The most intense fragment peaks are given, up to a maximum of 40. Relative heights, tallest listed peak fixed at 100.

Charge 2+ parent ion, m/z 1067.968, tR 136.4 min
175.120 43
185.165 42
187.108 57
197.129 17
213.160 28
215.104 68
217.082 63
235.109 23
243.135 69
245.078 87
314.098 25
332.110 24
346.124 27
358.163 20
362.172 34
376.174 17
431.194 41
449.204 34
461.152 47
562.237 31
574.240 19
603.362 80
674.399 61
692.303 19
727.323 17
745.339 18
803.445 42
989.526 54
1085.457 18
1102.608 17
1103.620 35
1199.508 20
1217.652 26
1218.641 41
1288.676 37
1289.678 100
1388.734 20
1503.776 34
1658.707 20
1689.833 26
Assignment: DVFSMFDKDNSGSIDTDEL
Reliability: 0.90
Modified residues: none
Share of listed intensity explained: 38%
Backbone bonds with an ion: 7 of 18
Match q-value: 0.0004
Taxon: Nematostella vectensis
Specificity: one end was not made by the enzyme
Order not fixed by the main ion series: D1-V2, M5-D9, S11-D15, D17-L19
Labelled peaks:
243.14,y(2)-H2O+
215.10,b(2)+
187.11,a(2)+
461.15,DTDE internal
431.19,b(4)-H2O+
362.17,b(3)+
449.20,b(4)+
562.24,b(5)-H2O+
346.12,TDE internal
314.10,DTD-H2O internal
332.11,DTD internal
358.16,y(3)-H2O+
1199.51,b(10)+
1658.71,b(15)+
574.24,y(5)-H2O+
1085.46,b(9)+
376.17,y(3)+

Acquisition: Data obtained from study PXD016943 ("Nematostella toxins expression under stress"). Organism: Nematostella vectensis. Recorded for this sample: material: whole polyps (3 females pooled); strain: North Carolina population; treatment: control (20 °C, normal conditions). Protein cleavage by trypsin. For these measurements the instrument was Q Exactive and fragmentation was done by HCD.